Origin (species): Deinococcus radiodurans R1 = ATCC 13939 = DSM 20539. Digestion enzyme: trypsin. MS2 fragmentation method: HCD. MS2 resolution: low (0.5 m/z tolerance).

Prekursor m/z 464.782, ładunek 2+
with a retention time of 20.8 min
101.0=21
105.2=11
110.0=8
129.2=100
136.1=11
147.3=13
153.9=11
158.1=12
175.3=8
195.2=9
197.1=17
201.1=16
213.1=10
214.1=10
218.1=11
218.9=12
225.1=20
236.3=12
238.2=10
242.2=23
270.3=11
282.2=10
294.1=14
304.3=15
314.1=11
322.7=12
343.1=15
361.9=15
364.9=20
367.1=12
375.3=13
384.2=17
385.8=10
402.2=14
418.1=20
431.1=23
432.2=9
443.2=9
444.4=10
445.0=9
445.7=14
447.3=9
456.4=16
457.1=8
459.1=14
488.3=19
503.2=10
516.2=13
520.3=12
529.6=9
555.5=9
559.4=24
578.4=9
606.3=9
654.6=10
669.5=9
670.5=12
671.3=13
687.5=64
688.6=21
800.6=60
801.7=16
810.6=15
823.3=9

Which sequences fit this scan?
1) KIQAIAER (0.99)

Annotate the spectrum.
175.3: y1
242.2: b2
304.3: y2
375.3: y3
488.3: y4
559.4: y5
687.5: y6
688.6: y6 M+1
800.6: y7
801.7: y7 M+1

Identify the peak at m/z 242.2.
The identity of the m/z 242.2 peak is b2: the first 2 residues (KI), charge 1+.

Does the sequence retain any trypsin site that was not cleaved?
1 skipped, after K1.